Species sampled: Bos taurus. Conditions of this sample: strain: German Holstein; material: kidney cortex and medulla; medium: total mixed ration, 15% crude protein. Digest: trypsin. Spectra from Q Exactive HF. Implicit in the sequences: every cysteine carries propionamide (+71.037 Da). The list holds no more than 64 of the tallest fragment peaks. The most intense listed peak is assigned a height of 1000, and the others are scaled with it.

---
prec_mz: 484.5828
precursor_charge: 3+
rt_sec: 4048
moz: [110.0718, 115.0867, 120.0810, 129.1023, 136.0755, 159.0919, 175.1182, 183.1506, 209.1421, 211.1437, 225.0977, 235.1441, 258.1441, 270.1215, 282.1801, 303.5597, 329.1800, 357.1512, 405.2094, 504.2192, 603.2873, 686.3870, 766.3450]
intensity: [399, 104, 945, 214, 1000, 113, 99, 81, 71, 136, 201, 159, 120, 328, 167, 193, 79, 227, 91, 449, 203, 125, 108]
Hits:
* EKPLAFYVFSHN [secure]
PTMs: none; Molecular formula: C70H98N16O18; Theoretical neutral mass: 1450.7245 Da; Matched intensity: 80%; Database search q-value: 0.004; Organism: Bos taurus; Observed mass: 1450.727 Da; Peptide ends: one end was not made by the enzyme
Ion assignments: 270.1215 = y2; 357.1512 = y3; 504.2192 = y4; 603.2873 = y5; 766.3450 = y6; 258.1441 = b2; 686.3870 = b6; 183.1506 = internal PL-CO; 211.1437 = internal PL; 225.0977 = internal SH; 282.1801 = internal PLA; 110.0718 = Imm-H; 120.0810 = Imm-F; 136.0755 = Imm-Y